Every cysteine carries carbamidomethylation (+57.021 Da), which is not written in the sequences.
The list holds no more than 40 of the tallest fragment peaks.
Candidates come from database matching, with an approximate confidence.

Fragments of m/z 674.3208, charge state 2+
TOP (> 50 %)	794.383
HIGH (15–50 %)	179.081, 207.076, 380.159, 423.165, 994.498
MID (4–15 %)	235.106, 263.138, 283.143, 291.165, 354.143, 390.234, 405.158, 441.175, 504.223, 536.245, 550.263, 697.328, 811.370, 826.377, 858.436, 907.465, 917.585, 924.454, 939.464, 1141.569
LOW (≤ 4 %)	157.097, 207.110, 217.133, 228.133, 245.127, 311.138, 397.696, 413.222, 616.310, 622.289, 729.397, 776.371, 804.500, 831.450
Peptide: [+43.0058]-YFSLPFCVGSK (prob. 0.99)
Mods: carbamylation on the N-terminus; Molecular formula: C63H90N14O17S; Precursor mass error: -4.3 ppm; Share of listed intensity explained: 76%; Species: Homo sapiens; Observed mass: 1346.627 Da; Stretches of unproven order: G9-K11
Explained peaks: 157.097 -> int VG, 179.081 -> a1, 207.076 -> b1, 217.133 -> int PF-CO, 235.106 -> int FS, 245.127 -> int PF, 291.165 -> y3, 354.143 -> b2, 390.234 -> y4, 397.696 -> y7^2, 405.158 -> int PFC, 423.165 -> b3-H2O, 441.175 -> b3, 504.223 -> int PFCV, 536.245 -> b4-H2O, 550.263 -> y5, 697.328 -> y6, 776.371 -> y7-H2O, 794.383 -> y7, 907.465 -> y8, 994.498 -> y9, 1141.569 -> y10

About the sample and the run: Sample origin: Homo sapiens. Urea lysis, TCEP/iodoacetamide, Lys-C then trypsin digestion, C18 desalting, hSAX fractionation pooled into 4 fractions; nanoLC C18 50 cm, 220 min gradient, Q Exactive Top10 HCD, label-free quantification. Sample details: strain: NB4; material: cells; medium: RPMI-1640; method: label-free nanoLC-MS/MS, Q Exactive, Top10 HCD. The protein sample was treated with trypsin for digestion. The peptide ions were fragmented by HCD.